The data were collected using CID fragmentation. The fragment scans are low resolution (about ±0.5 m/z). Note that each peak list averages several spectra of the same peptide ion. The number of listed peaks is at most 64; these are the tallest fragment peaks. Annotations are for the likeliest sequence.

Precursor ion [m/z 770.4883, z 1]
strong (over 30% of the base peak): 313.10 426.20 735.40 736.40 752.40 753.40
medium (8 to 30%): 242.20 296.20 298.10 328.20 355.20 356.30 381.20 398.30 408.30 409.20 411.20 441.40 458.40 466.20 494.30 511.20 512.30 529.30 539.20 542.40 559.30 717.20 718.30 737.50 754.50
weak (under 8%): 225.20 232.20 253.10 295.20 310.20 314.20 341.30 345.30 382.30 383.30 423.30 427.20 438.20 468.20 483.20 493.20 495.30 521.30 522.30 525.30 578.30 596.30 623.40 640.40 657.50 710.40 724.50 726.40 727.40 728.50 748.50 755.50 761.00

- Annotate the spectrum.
  y4: 458.40
y5: 529.30
b2: 242.20
b3: 313.10
b4: 426.20
b5: 539.20
b4-H2O: 408.30
a4: 398.30
precursor-H2O: 752.40
precursor-NH3: 753.40
b4 isotope: 427.20

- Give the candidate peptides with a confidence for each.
  LQALLGR
Estimated confidence: near certain

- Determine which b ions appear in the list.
  b2, b3, b4 and b5.

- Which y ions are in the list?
  y4 and y5.